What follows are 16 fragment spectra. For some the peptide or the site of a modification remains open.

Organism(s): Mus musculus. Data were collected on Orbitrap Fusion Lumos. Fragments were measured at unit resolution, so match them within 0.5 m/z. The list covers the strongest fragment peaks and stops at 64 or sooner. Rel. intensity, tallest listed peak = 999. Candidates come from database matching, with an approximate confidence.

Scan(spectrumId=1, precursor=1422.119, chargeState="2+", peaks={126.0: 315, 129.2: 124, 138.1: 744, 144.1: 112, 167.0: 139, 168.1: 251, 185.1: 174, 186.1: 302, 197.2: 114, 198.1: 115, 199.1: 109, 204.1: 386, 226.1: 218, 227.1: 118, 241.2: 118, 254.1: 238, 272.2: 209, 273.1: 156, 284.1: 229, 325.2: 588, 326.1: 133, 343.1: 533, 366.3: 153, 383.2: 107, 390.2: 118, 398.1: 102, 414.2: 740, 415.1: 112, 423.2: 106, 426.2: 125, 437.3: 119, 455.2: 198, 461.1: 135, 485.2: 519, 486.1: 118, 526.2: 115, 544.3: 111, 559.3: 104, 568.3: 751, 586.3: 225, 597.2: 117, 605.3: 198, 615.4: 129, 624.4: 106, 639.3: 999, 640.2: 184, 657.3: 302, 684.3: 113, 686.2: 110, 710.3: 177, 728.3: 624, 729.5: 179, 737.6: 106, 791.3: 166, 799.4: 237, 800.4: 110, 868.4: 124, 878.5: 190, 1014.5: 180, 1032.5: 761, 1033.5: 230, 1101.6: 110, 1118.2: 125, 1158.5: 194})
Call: no confident match

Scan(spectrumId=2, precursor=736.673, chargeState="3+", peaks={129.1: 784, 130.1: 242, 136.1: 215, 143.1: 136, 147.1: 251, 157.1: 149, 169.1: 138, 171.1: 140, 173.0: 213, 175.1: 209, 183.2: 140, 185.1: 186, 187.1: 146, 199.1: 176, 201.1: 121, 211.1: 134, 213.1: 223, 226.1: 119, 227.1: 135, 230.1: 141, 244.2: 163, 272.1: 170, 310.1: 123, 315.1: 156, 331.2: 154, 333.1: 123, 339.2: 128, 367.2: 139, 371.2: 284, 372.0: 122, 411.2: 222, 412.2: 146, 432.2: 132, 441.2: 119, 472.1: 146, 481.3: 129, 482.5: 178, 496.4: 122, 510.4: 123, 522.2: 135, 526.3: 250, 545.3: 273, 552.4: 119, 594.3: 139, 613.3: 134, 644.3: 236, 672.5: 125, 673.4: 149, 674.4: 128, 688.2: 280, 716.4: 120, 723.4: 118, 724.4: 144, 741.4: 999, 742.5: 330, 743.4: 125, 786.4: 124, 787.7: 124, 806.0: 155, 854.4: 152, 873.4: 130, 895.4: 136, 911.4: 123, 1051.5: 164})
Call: none found

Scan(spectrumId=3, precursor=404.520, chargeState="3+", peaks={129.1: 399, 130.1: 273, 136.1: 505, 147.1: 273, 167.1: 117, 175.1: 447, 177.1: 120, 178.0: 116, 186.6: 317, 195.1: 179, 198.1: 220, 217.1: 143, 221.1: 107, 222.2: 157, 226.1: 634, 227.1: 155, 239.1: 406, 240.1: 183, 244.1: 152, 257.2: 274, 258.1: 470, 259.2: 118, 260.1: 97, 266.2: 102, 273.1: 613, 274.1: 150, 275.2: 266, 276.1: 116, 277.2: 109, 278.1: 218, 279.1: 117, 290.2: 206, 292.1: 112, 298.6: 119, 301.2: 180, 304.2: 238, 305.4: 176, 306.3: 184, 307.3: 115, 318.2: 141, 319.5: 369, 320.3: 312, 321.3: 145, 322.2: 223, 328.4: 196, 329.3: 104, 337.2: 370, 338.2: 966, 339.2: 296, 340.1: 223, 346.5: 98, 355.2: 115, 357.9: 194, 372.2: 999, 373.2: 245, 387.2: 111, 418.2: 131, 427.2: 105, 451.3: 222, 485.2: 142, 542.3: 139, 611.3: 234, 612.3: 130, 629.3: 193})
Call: TTHYGS[Phospho]LPQK
Conf.: possible, 45%
Lower-ranked matches: TT[Phospho]HYGSLPQK, unlikely, 30%; T[Phospho]THYGSLPQK, unlikely, 15%; TTHY[Phospho]GSLPQK, unlikely, 5%
Protein: Myelin basic protein (Mbp, P04370)
Fragment annotation (best match): 147.1 (y1), 275.2 (y2), 186.6 (y3++), 337.2 (y8+++), 129.1 (y1-H2O), 322.2 (b3-H2O), 175.1 (a2), 485.2 (y4 or b4-H2O), 136.1 (Y immonium)

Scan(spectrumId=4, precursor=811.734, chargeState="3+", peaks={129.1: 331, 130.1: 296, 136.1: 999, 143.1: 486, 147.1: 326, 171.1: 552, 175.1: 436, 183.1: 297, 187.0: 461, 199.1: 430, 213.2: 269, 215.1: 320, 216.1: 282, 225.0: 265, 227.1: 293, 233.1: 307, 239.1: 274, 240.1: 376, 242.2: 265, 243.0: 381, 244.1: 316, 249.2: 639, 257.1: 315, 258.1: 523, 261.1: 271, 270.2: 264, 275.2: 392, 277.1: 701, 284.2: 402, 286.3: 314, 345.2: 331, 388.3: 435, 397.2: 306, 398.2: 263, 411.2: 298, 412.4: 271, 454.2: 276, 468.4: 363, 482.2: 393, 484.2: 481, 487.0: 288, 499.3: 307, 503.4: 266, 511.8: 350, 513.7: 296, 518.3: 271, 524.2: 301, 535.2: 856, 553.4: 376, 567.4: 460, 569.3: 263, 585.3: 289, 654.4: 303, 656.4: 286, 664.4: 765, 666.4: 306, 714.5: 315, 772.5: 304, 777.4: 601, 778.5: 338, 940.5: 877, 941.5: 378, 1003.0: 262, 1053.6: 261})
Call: AVVGEEALTS[Phospho]DDLLYLEFLQK
Conf.: possible, 55%
Lower-ranked matches: AVVGEEALT[Phospho]SDDLLYLEFLQK, possible, 45%
Protein: V-type proton ATPase subunit B, brain isoform (Atp6v1b2, P62814)
Fragment annotation (best match): 147.1 (y1), 275.2 (y2), 388.3 (y3), 535.2 (y4), 664.4 (y5), 777.4 (y6), 940.5 (y7), 1053.6 (y8), 171.1 (b2), 270.2 (b3), 656.4 (b7), 129.1 (y1-H2O), 518.3 (y4-NH3), 143.1 (a2), 242.2 (a3), 585.3 (b6 or b12-H3PO4++), 136.1 (Y immonium), 778.5 (y6 iso1), 941.5 (y7 iso1)

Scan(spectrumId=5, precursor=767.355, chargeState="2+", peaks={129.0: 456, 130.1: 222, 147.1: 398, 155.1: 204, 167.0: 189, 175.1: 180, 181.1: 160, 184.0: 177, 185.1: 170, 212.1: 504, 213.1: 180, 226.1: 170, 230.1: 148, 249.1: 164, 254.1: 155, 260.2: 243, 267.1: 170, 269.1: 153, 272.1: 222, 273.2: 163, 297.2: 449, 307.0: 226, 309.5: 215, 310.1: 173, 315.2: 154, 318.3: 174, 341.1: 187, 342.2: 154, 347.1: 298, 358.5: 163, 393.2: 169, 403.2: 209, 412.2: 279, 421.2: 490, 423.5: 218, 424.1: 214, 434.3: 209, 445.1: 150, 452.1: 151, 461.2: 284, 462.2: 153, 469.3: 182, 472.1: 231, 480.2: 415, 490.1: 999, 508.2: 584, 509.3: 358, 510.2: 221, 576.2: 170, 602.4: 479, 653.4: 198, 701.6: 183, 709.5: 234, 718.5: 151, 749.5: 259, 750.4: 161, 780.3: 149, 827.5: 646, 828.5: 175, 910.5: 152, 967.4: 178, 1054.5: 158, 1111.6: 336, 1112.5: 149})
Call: GPGLGSGT[Phospho]PQPATSAR
Conf.: probable, 95%
Theoretical neutral mass: 1532.6984 Da; Intensity explained: 32%; Protein: Proline-rich protein 18 (Prr18, Q6PAN7); Stretches of unproven order: G1-P2, L4-S6, G7-T8, P9-Q10, P11-A12, T13-A15
Fragment annotation: 175.1 (y1), 434.3 (y4), 602.4 (y6), 827.5 (y8), 155.1 (b2), 212.1 (b3), 469.3 (b6), 315.2 (y3-H2O), 910.5 (y9-H3PO4), 967.4 (y10-H3PO4), 1054.5 (y11-H3PO4), 1111.6 (y12-H3PO4), 508.2 (b7-H2O), 184.0 (a3), 297.2 (a4), 718.5 (p-H3PO4++), 828.5 (y8 iso1), 1112.5 (y12-H3PO4 iso1)

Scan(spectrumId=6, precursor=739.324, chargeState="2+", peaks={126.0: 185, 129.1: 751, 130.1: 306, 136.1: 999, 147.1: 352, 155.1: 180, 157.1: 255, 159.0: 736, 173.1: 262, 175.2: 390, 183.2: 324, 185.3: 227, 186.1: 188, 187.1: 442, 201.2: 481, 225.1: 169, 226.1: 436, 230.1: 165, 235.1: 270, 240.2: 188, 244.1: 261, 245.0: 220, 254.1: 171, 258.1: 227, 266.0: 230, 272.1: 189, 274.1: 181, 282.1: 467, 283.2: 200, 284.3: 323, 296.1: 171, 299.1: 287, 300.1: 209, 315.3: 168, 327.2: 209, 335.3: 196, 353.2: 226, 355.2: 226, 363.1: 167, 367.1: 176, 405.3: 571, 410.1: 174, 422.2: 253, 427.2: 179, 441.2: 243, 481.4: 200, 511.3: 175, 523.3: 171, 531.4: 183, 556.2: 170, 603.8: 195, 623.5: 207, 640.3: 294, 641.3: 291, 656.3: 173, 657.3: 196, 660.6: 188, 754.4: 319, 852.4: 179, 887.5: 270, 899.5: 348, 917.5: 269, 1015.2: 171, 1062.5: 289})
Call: ISVYYNEASS[Phospho]HK
Conf.: possible, 50%
Lower-ranked matches: ISVYYNEAS[Phospho]SHK, possible, 45%
Protein: Tubulin beta-3 chain (Tubb3, Q9ERD7)
Fragment annotation (best match): 147.1 (y1), 284.3 (y2), 201.2 (b2), 129.1 (y1-H2O), 353.2 (y3-H3PO4), 511.3 (y5-H3PO4), 640.3 (y6-H3PO4), 754.4 (y7-H3PO4), 917.5 (y8-H3PO4), 183.2 (b2-H2O), 173.1 (a2), 852.4 (y7 or b7-NH3), 136.1 (Y immonium)

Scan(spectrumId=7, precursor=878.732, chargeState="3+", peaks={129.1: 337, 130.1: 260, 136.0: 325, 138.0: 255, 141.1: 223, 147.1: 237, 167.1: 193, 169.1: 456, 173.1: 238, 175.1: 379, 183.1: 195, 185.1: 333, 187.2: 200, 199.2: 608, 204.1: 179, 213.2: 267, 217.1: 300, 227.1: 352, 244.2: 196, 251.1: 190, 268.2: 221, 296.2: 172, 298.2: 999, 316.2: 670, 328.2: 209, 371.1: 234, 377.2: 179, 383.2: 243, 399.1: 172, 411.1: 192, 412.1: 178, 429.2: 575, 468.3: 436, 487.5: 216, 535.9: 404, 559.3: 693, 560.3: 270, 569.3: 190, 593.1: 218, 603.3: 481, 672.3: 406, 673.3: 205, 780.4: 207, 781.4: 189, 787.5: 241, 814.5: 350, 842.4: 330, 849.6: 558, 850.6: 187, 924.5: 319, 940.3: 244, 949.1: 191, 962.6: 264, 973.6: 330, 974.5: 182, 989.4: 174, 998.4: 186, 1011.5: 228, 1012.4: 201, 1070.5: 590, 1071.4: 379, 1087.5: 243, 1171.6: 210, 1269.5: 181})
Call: DTVIIVS[Phospho]EPSEDEESHDLPSVTR
Conf.: probable, 85%
Lower-ranked matches: DTVIIVSEPS[Phospho]EDEESHDLPSVTR, unlikely, 10%
Theoretical neutral mass: 2633.1746 Da; Intensity explained: 32%; Protein: SWI/SNF-related matrix-associated actin-dependent regulator of chromatin subfamily A containing DEAD/H box 1 (Smarcad1, Q04692); Stretches of unproven order: D1-T2, I5-E8, P9-D12, P19-T22
Fragment annotation (best match): 175.1 (y1), 559.3 (y5), 672.3 (y6), 787.5 (y7), 924.5 (y8), 1011.5 (y9), 1269.5 (y11), 849.6 (y15++), 217.1 (b2), 316.2 (b3), 429.2 (b4), 298.2 (b3-H2O), 780.4 (a7), 560.3 (y5 iso1), 673.3 (y6 iso1)

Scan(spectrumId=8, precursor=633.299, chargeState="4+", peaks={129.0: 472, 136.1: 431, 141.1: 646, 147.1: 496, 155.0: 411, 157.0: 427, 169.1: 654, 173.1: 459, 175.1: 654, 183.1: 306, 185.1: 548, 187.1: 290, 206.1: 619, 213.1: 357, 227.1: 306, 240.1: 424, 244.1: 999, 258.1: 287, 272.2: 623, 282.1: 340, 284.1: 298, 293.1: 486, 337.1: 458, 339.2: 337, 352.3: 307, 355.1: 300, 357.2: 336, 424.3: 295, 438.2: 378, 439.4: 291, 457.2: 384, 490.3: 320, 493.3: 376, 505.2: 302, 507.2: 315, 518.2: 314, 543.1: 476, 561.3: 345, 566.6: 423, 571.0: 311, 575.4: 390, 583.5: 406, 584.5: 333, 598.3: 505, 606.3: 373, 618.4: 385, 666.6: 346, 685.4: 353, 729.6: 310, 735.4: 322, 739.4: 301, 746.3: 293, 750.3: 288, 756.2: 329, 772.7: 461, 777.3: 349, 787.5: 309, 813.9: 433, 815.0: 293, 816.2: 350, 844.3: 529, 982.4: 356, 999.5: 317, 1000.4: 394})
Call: unknown

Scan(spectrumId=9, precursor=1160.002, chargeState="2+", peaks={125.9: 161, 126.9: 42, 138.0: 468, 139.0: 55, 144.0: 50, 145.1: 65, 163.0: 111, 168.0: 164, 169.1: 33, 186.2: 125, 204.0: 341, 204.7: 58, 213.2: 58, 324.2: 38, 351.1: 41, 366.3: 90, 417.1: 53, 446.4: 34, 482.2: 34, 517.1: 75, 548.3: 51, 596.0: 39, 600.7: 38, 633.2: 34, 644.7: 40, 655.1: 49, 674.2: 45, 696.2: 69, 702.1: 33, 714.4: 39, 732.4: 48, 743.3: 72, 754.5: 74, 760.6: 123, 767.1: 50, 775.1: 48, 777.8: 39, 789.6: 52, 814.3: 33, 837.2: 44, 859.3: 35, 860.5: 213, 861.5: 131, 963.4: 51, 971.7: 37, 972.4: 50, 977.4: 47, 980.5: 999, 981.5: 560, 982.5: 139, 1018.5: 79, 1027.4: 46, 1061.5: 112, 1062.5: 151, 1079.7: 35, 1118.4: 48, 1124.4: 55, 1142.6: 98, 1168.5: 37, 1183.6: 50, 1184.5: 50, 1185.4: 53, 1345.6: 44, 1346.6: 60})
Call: not identified

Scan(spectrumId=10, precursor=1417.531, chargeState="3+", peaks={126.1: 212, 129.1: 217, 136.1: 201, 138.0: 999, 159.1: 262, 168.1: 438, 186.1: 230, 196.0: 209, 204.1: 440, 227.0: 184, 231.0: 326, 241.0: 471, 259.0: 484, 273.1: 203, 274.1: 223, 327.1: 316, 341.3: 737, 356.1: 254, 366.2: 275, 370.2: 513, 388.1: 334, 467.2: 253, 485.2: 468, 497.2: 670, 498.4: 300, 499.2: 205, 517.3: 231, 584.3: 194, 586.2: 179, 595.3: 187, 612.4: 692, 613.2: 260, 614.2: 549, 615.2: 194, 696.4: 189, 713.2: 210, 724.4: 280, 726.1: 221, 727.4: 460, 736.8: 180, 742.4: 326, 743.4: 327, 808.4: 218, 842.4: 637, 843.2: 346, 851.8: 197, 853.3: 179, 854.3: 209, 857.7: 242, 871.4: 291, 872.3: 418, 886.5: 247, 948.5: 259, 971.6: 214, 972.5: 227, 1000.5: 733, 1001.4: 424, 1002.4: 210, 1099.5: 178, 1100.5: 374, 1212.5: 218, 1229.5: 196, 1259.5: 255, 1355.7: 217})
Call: unknown

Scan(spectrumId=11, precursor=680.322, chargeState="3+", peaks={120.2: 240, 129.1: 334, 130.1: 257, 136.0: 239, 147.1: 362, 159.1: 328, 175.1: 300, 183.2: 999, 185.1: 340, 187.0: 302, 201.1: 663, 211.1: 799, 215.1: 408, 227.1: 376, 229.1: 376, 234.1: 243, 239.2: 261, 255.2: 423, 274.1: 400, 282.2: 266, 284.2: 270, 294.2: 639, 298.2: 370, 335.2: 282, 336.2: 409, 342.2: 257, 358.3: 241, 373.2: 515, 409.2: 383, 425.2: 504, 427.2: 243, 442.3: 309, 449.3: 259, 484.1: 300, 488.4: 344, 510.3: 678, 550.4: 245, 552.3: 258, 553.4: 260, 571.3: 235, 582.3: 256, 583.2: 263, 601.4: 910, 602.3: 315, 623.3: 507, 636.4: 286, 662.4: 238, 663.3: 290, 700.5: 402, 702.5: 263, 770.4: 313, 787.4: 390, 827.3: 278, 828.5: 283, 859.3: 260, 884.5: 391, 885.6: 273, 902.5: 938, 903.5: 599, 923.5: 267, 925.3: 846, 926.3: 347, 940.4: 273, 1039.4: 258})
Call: GHYT[Phospho]EGAELVDSVLDVVR
Conf.: confident, 98%
Theoretical neutral mass: 2037.9409 Da; Intensity explained: 31%; Stretches of unproven order: G1-E8, L9-V10, L14-D15
Fragment annotation: 175.1 (y1), 274.1 (y2), 373.2 (y3), 187.0 (y3++), 601.4 (y5), 700.5 (y6), 787.4 (y7), 902.5 (y8), 925.3 (b8), 583.2 (y5-H2O), 827.3 (b8-H3PO4), 940.4 (b9-H3PO4), 1039.4 (b10-H3PO4), 136.0 (Y immonium), 602.3 (y5 iso1), 903.5 (y8 iso1), 926.3 (b8 iso1)

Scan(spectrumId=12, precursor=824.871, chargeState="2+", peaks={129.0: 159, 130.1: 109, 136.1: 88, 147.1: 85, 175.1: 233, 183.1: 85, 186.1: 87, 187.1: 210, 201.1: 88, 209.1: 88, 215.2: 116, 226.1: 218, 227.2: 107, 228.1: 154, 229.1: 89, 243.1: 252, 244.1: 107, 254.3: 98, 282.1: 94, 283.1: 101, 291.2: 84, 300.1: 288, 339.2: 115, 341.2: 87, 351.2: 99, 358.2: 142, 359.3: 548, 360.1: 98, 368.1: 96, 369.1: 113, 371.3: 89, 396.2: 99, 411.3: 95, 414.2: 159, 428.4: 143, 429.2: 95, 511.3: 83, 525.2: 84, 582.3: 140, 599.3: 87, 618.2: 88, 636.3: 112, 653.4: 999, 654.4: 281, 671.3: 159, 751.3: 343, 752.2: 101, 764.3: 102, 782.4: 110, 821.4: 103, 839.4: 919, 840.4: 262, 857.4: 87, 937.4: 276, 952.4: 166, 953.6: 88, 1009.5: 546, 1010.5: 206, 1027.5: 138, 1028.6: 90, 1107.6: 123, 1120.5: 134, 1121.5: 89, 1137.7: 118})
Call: ADLNQGIGEPQS[Phospho]PSR
Conf.: probable, 95%
Lower-ranked matches: ADLNQGIGEPQSPS[Phospho]R, unlikely, 5%
Theoretical neutral mass: 1647.7254 Da; Intensity explained: 54%; Protein: EF-hand domain-containing protein D2 (Efhd2, Q9D8Y0); Stretches of unproven order: A1-D2, G8-E9, P10-S12, P13-S14
Fragment annotation (best match): 175.1 (y1), 359.3 (y3), 751.3 (y6), 937.4 (y8), 1107.6 (y10), 187.1 (b2), 300.1 (b3), 414.2 (b4), 599.3 (b6), 653.4 (y6-H3PO4), 782.4 (y7-H3PO4), 839.4 (y8-H3PO4), 1009.5 (y10-H3PO4), 1137.7 (y11-H3PO4), 282.1 (b3-H2O), 396.2 (b4-H2O), 582.3 (b6-NH3), 360.1 (y3 iso1), 752.2 (y6 iso1), 840.4 (y8-H3PO4 iso1), 1010.5 (y10-H3PO4 iso1)

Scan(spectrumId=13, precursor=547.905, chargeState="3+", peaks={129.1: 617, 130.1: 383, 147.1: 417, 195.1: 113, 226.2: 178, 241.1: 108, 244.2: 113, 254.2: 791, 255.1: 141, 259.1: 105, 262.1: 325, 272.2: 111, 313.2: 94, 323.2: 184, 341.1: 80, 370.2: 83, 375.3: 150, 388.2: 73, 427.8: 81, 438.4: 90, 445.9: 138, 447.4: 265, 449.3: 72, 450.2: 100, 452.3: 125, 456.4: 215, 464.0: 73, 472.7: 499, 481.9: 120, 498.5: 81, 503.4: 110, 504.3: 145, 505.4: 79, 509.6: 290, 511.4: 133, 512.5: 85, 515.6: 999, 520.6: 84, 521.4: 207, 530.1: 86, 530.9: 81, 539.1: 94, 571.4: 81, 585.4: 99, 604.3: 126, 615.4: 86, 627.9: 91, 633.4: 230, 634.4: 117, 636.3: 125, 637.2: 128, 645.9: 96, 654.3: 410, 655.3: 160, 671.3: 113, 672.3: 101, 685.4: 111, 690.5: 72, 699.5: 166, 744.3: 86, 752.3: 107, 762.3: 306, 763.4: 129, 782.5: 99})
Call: RPS[Phospho]ESDKEEELDK
Conf.: likely, 65%
Lower-ranked matches: RPSES[Phospho]DKEEELDK, unlikely, 30%
Protein: A-kinase anchor protein 12 (Akap12, Q9WTQ5)
Fragment annotation (best match): 147.1 (y1), 262.1 (y2), 375.3 (y3), 504.3 (y4), 633.4 (y5), 762.3 (y6), 445.9 (y7++), 503.4 (y8++), 254.2 (b2), 637.2 (b5), 752.3 (b6), 244.2 (y2-H2O), 645.9 (y11-H3PO4++), 323.2 (b3-H3PO4), 452.3 (b4-H3PO4), 654.3 (b6-H3PO4), 456.4 (b8-H3PO4++), 585.4 (b10-H3PO4++), 699.5 (b12-H3PO4++), 226.2 (a2), 129.1 (a1 or y1-H2O), 515.6 (p-H3PO4+++), 655.3 (b6-H3PO4 iso1), 763.4 (y6 iso1)

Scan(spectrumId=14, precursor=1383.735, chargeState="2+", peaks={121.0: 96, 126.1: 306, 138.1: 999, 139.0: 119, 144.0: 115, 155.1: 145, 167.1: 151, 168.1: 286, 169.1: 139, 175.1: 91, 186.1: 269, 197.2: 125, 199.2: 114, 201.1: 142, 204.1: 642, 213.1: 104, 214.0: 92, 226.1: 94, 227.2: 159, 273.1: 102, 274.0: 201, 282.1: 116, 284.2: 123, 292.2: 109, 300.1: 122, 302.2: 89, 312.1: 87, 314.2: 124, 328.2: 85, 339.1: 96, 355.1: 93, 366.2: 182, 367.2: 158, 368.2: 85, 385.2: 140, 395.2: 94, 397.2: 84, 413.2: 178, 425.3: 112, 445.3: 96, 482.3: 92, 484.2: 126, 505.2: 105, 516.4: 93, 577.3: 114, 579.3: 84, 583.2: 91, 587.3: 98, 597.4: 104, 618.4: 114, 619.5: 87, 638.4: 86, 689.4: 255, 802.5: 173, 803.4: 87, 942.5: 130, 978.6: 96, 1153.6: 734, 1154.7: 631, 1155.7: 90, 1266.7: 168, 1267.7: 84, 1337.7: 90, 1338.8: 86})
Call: unknown

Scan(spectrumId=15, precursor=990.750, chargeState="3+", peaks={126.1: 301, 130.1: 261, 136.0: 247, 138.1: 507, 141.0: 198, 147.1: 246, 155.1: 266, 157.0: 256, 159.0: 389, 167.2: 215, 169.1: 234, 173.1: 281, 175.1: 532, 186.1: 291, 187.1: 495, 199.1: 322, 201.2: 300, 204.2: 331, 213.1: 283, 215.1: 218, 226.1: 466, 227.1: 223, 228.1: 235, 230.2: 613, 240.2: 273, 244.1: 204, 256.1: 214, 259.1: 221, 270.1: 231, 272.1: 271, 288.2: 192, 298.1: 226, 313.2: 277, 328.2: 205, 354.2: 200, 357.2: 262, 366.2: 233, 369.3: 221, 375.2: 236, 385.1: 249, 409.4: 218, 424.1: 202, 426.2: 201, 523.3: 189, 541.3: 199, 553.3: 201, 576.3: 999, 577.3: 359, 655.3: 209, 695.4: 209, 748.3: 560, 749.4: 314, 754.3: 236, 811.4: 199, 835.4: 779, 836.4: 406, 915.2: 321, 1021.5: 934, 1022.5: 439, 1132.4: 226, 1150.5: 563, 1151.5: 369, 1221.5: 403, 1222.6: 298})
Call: none found

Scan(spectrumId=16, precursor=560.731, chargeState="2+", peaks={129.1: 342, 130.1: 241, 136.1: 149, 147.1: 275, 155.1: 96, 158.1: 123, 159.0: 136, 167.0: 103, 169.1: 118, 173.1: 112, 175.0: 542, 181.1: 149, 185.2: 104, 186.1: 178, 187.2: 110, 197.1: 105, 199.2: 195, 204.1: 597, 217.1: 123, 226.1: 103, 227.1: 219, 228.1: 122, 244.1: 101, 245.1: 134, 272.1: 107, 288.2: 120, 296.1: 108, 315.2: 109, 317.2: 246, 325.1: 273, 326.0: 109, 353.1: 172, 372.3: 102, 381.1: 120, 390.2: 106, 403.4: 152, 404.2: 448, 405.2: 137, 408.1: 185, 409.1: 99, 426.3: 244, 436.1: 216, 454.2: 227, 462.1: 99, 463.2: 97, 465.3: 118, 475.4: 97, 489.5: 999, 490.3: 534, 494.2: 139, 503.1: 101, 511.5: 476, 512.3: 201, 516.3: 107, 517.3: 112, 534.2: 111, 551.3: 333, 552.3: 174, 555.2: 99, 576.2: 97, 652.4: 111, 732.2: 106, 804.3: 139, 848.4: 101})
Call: EDS[Phospho]GTFSLGK
Conf.: possible, 50%
Lower-ranked matches: EDSGT[Phospho]FSLGK, possible, 50%
Protein: Interferon-inducible double-stranded RNA-dependent protein kinase activator A (Prkra, Q9WTX2)
Fragment annotation (best match): 147.1 (y1), 204.1 (y2), 317.2 (y3), 404.2 (y4), 551.3 (y5), 652.4 (y6), 245.1 (b2), 804.3 (b7), 129.1 (y1-H2O), 186.1 (y2-H2O), 227.1 (b2-H2O), 217.1 (a2), 511.5 (p-H3PO4++), 405.2 (y4 iso1)